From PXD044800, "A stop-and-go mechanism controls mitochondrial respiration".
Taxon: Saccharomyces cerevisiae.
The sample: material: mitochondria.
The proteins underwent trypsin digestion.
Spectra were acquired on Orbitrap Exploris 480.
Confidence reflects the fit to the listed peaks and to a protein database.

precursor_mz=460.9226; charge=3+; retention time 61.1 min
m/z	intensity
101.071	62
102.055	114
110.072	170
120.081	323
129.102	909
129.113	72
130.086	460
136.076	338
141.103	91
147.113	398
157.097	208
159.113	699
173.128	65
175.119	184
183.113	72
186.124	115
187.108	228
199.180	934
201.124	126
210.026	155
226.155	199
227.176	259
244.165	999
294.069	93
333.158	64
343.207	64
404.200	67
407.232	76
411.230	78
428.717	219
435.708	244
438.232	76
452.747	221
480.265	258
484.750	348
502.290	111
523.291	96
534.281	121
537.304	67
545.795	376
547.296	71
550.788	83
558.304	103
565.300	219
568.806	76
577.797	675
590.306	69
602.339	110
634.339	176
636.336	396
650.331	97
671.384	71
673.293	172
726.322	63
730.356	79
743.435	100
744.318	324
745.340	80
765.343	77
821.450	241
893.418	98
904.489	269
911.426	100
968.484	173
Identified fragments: 147.113 y1+ +K, 244.165 y2+ +P, 407.232 y3+ +Y, 565.300 y5+ +GT, 636.336 y6+ +A, 821.450 y7+ +K(+57.02), 411.230 y7++, 968.484 y8+ +M(+15.99), 484.750 y8++, 534.281 y9++ +V, 577.797 y10++ +S, 634.339 y11++ +L, 227.176 b2+ +LL, 129.102 y1-H2O+, 130.086 y1-NH3+, 226.155 y2-H2O+, 904.489 y8-CH4SO+, 452.747 y8-CH4SO++, 545.795 y10-CH4SO++, 602.339 y11-CH4SO++, 199.180 a2+, 159.113 int. SV-CO, 173.128 int. LS-CO, 183.113 int. LS-H2O, 187.108 int. SV, 201.124 int. LS, 333.158 int. M(+15.99)K(+57.02), 136.076 Y immonium
Suggested sequence: LLSVM(+15.99)K(+57.02)AGTYPK (90%)
Calculated mass: 1379.7483 Da
Matched intensity: 67%
Bonds covered: 10 of 11
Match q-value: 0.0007
Protein: ATP synthase subunit gamma, mitochondrial (ATP3, P38077)
Location: 183-194
Species: Saccharomyces cerevisiae
Stretches of unproven order: G8-T9